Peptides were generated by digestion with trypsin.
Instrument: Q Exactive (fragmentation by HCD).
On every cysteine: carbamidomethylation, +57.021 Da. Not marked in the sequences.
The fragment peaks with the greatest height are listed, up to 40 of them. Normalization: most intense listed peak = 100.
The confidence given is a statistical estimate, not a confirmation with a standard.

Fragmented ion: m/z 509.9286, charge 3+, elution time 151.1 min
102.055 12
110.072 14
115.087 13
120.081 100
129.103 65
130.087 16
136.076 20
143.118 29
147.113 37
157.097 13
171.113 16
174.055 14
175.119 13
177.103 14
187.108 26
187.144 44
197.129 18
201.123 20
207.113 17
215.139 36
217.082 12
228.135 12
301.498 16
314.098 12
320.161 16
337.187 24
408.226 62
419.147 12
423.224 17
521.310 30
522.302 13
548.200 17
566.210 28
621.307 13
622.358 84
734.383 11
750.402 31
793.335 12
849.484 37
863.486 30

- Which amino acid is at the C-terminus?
  Lysine, K.

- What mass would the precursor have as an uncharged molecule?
  1526.764 Da, the result of (m/z minus 1.00728) times 3.

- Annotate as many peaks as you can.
  147.113	y1 +K
337.187	y2 +W[Trp->Kynurenin]
408.226	y3 +A
521.310	y4 +I
622.358	y5 +T
849.484	y8 +GGI
566.210	b5
793.335	b8 +IGG
129.103	y1-H2O
130.087	y1-NH3
320.161	y2-NH3
548.200	b5-H2O
207.113	a2
143.118	int(IG-CO)
171.113	int(IG)
187.144	int(IT-CO)
197.129	int(IT-H2O)
215.139	int(IT)
217.082	int(SE)
228.135	int(IGG)
102.055	imm E
120.081	imm F

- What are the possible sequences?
  FSDSEIGGITIAW[Trp->Kynurenin]K
Confidence: highly likely

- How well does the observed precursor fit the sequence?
  The error is +1.5 ppm relative to the theoretical m/z of 509.9278.

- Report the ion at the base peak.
  At m/z 120.081 the ion is imm F, which denotes the immonium ion of phenylalanine.

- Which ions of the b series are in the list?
  b5 and b8.